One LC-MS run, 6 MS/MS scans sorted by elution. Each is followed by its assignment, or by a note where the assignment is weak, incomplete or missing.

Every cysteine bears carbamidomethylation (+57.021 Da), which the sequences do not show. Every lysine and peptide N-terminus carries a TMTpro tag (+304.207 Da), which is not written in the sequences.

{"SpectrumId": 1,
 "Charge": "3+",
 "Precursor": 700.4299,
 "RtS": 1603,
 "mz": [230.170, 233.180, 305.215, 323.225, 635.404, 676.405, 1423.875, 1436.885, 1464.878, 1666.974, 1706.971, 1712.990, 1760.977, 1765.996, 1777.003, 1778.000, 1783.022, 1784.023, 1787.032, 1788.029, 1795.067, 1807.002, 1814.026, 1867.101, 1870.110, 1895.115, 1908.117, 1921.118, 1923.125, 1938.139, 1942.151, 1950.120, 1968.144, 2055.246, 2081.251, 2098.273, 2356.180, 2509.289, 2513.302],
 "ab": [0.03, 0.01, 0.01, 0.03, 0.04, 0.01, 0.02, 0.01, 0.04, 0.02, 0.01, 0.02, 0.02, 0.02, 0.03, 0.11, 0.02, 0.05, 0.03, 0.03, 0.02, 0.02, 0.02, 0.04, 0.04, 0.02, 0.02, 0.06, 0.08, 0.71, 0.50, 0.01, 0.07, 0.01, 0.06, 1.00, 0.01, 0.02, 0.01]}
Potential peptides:
- AGSRPSTAKPSK, about even
Assignments: 305.215 is tag ion | 635.404 is y3 | 676.405 is b4 | 1423.875 is y8 | 1436.885 is a9 | 1464.878 is b9 | 1706.971 is y11-NH3

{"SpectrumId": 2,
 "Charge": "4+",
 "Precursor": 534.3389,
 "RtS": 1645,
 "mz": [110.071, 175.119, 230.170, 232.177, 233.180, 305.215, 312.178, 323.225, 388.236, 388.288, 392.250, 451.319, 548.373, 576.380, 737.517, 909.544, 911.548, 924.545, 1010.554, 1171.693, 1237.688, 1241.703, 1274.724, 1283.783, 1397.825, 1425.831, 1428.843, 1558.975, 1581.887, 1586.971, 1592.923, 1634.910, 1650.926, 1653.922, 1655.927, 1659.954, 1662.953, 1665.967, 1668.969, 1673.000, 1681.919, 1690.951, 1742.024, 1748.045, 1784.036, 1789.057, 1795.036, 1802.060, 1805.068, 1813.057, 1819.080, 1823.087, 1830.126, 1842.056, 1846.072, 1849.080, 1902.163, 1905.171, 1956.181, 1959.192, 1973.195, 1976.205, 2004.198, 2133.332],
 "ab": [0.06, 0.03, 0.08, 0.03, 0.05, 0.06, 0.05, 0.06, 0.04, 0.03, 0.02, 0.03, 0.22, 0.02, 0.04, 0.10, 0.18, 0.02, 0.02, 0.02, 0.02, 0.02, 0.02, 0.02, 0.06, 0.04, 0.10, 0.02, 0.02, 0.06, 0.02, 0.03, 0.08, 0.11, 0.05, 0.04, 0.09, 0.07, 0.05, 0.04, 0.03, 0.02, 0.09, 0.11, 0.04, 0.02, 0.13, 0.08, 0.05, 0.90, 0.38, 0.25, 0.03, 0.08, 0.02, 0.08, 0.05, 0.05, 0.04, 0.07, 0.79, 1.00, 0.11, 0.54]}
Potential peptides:
- KNSESKPK, highly likely
Modified residues: only the fixed ones; From protein: Echinoderm microtubule-associated protein-like 1 (Eml1, Q4V8C3); Taxon: Rattus norvegicus
Assignments: 305.215 is tag ion | 451.319 is y1 | 548.373 is y2 | 737.517 is b1 | 1283.783 is y6 | 1397.825 is y7 | 1558.975 is a6 | 1586.971 is b6

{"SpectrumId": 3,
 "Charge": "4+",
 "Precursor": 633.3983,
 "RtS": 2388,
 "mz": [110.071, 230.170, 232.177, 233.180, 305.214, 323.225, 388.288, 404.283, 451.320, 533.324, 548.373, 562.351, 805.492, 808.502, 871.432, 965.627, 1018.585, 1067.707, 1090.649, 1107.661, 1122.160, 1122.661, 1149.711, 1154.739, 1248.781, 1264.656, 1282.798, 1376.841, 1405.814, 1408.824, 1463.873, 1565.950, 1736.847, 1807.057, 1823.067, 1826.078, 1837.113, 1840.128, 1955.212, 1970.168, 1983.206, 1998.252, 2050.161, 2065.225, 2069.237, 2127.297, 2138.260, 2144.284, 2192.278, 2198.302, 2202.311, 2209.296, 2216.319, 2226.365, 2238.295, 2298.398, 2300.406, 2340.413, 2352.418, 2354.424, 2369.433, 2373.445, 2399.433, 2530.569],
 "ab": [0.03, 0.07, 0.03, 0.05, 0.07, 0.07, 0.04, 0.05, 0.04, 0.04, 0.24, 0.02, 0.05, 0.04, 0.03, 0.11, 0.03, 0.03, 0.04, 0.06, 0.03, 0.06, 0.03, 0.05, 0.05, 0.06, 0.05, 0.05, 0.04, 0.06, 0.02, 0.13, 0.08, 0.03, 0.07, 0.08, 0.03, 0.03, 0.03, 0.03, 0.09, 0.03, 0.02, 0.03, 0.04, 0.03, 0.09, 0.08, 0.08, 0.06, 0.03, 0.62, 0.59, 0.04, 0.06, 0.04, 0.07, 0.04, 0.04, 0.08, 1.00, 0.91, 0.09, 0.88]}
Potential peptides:
- VEKPSVQSSKPK, highly likely
Modified residues: only the fixed ones; From protein: Microtubule-associated protein 6 (Map6, Q63560); Taxon: Rattus norvegicus
Assignments: 305.214 is tag ion | 404.283 is b1 | 451.320 is y1 | 533.324 is b2 | 548.373 is y2 | 965.627 is b3 | 1067.707 is y4 | 1149.711 is b5 | 1154.739 is y5 | 1248.781 is b6 | 1282.798 is y6 | 1376.841 is b7 | 1463.873 is b8 | 1565.950 is y9 | 1955.212 is a10 | 1983.206 is b10 | 1998.252 is y10 | 2127.297 is y11 | 2530.569 is parent

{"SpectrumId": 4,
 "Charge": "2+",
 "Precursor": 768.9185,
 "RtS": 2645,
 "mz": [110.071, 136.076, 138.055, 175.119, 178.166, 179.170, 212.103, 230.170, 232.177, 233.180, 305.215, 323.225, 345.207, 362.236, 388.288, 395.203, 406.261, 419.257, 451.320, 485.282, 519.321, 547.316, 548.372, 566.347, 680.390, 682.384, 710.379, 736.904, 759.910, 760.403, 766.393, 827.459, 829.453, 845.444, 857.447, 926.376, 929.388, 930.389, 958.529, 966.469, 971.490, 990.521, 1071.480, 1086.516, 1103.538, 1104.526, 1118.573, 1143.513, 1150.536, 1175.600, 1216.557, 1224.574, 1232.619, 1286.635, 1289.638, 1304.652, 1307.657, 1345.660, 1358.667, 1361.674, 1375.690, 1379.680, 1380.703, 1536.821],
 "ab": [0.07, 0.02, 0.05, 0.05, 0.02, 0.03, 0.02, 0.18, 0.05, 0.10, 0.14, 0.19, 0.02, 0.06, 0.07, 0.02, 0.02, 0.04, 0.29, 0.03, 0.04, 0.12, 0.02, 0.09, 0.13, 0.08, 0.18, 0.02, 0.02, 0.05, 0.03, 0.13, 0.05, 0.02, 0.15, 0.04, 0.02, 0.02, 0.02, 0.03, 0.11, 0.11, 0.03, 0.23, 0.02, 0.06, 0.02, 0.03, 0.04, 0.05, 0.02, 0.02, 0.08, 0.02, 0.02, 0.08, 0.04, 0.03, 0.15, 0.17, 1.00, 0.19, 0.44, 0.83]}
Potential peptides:
- GGQYFNDK, almost certain
Modified residues: only the fixed ones; From protein: Synaptic vesicle glycoprotein 2A (Sv2a, Q02563); Taxon: Rattus norvegicus
Assignments: 136.076 is Y immonium | 305.215 is tag ion | 362.236 is b1 | 419.257 is b2 | 451.320 is y1 | 519.321 is a3 | 547.316 is b3 | 566.347 is y2 | 680.390 is y3 | 682.384 is a4 | 710.379 is b4 | 759.910 is parent-H2O²⁺ | 760.403 is parent-NH3²⁺ | 827.459 is y4 | 829.453 is a5 | 857.447 is b5 | 971.490 is b6 | 990.521 is y5 | 1086.516 is b7 | 1118.573 is y6 | 1175.600 is y7 | 1536.821 is parent

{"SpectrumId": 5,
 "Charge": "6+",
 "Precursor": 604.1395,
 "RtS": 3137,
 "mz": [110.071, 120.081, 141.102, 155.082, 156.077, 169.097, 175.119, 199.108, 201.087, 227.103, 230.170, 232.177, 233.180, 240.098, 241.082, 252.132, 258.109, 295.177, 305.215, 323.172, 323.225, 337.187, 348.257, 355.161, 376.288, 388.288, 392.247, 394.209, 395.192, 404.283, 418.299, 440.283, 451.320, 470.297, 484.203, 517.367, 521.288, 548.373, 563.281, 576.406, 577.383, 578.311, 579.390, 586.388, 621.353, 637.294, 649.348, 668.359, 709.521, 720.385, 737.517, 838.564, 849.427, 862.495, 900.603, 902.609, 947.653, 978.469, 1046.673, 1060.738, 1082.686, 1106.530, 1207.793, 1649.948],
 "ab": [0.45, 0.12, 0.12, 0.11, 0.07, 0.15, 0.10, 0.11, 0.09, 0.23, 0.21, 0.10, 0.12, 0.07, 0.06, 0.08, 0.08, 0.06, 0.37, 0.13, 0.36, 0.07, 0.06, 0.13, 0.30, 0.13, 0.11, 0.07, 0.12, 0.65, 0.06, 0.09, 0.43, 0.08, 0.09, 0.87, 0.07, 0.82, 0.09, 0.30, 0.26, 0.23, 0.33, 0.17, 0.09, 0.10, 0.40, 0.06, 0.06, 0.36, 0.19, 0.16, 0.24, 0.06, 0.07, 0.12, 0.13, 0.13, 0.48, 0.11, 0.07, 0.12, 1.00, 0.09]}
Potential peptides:
- SEGAAEEQPEPAPAPEQEAAAPGPAAGGEAPK, highly likely
Modified residues: only the fixed ones; From protein: Brain acid soluble protein 1 (Basp1, Q05175); Taxon: Rattus norvegicus
Assignments: 240.098 is int. EGA-H2O | 252.132 is int. PGP | 258.109 is int. EGA | 305.215 is tag ion | 323.172 is int. APGP | 337.187 is int. PAPA | 355.161 is int. EQP | 392.247 is b1 | 394.209 is int. PGPAA | 395.192 is int. PEPA | 451.320 is y1 | 484.203 is int. EEQP | 521.288 is b2 | 548.373 is y2 | 563.281 is int. PEPAPA | 578.311 is b3 | 621.353 is a4 | 649.348 is b4 | 720.385 is b5 | 849.427 is b6 | 862.495 is y6 | 978.469 is b7 | 1106.530 is b8

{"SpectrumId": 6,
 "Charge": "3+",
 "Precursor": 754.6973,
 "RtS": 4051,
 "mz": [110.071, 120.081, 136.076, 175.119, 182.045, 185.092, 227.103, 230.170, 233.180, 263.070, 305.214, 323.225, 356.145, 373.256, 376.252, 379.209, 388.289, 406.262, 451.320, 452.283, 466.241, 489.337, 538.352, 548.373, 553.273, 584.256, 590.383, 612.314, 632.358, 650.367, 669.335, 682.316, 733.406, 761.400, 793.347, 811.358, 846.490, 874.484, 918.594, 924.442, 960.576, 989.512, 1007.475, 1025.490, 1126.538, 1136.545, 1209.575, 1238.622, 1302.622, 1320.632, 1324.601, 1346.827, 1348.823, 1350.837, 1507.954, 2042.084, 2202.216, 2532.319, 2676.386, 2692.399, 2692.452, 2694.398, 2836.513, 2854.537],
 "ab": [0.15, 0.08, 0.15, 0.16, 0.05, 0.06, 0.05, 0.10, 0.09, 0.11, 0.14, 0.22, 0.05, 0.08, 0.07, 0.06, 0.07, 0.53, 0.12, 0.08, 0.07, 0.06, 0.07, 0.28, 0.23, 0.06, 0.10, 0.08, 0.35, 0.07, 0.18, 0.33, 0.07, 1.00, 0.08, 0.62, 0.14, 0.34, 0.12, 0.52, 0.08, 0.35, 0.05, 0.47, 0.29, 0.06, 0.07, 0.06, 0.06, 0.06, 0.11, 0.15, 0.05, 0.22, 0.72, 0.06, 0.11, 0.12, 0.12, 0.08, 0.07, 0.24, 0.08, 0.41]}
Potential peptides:
- TPEEIDM(ox)TTLEESSGFR, almost certain
Modified residues: oxidation on M7; From protein: Ras-specific guanine nucleotide-releasing factor 1 (Rasgrf1, P28818); Taxon: Rattus norvegicus
Assignments: 120.081 is F immonium | 175.119 is y1 | 227.103 is int. PE | 263.070 is int. DM(ox) | 305.214 is tag ion | 356.145 is int. PEE | 379.209 is y3 | 406.262 is b1 | 466.241 is y4 | 553.273 is y5 | 584.256 is int. PEEID | 632.358 is b3 | 682.316 is y6 | 733.406 is a4 | 761.400 is b4 | 793.347 is y7-H2O | 811.358 is y7 | 846.490 is a5 | 874.484 is b5 | 924.442 is y8 | 989.512 is b6 | 1007.475 is y9-H2O | 1025.490 is y9 | 1126.538 is y10 | 1136.545 is b7 | 1209.575 is y11-CH4SO | 1320.632 is b9-H2O | 1324.601 is y12-CH4SO

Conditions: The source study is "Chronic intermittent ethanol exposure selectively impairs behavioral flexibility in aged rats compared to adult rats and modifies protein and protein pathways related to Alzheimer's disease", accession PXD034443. Sample organism: Rattus norvegicus. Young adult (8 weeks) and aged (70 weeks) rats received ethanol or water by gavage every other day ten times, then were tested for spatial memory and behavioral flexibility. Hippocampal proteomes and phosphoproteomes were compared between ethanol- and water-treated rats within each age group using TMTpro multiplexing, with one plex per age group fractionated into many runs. Conditions of this sample: material: hippocampus; time: aged (70 weeks old at start); tmt mix: ethanol gavage and water gavage rats; fraction: 5. Digest: trypsin. MS instrument: Q Exactive HF.